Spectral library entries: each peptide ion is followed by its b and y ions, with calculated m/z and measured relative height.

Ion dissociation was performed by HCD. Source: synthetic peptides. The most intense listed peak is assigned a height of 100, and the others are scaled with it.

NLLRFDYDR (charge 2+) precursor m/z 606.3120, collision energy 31
175.119 100 y1
228.134 22 b2
341.218 9 b3
453.209 83 y3
492.749 7 y7 2+
497.319 10 b4
568.236 5 y4
644.388 2 b5
715.305 22 y5
759.415 87 b6
922.478 6 b7
1037.505 90 b8

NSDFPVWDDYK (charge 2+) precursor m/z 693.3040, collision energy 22
147.113 7 y1
202.082 31 b2
310.176 5 y2
317.109 31 b3
461.719 8 y7 2+
464.178 24 b4
535.253 5 y8 2+
540.230 6 y4
636.283 3 y10 2+
660.299 4 b6
726.309 10 y5
825.378 6 y6
922.430 100 y7
1069.499 26 y8
1184.526 26 y9
1271.558 4 y10

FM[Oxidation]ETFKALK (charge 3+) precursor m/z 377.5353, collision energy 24
147.113 34 y1
230.168 4 y4 2+
260.197 12 y2
295.111 13 b2
303.702 4 y5 2+
331.234 39 y3
354.226 12 y6 2+
418.747 27 y7 2+
424.154 7 b3
436.205 7 b7 2+
459.329 20 y4
492.265 100 y8 2+
525.201 14 b4
606.397 15 y5
672.270 2 b5
707.445 25 y6
836.488 5 y7
871.402 8 b7

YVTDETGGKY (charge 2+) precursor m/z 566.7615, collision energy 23
182.081 8 y1
263.139 46 b2
310.176 1 y2
364.187 5 b3
367.198 1 y3
424.219 4 y4
435.696 4 y8 2+
476.225 3 b9 2+
479.214 2 b4
485.230 1 y9 2+
525.267 6 y5
608.256 2 b5
654.309 5 y6
709.304 1 b6
769.336 10 y7
870.384 100 y8
951.442 4 b9
969.452 6 y9

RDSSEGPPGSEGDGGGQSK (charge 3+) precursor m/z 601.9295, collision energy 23
234.145 4 y2
316.635 7 b6 2+
324.651 2 y7 2+
353.162 2 y8 2+
365.162 27 b7 2+
413.688 29 b8 2+
417.683 4 y9 2+
419.225 3 y4
442.199 17 b9 2+
446.199 4 b4
461.199 9 y10 2+
476.246 5 y5
485.715 19 b10 2+
533.268 18 y6
538.236 10 y12 2+
550.236 21 b11 2+
575.242 20 b5
578.747 11 b12 2+
586.763 44 y13 2+
615.273 19 y14 2+
632.263 100 b6
636.260 8 b13 2+
648.295 14 y7
664.771 3 b14 2+
693.282 2 b15 2+
705.316 63 y8
729.316 10 b7
785.822 3 b17 2+
829.338 2 b18 2+
834.359 22 y9
883.390 13 b9
921.391 12 y10
970.422 7 b10
978.412 16 y11
1075.465 47 y12
1099.465 3 b11

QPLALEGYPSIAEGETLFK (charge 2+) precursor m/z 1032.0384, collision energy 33
147.113 16 y1
226.119 6 b2
294.181 100 y2
339.203 21 b3
407.265 10 y3
410.240 11 b4
508.313 24 y4
523.324 6 b5
596.316 5 y11 2+
637.356 10 y5
652.366 5 b6
694.377 32 y6
709.388 5 b7
823.420 18 y7
872.451 8 b8
894.457 32 y8
1007.541 5 y9
1094.573 11 y10
1191.626 98 y11
1354.689 8 y12
1411.710 24 y13
1540.753 10 y14
1653.837 5 y15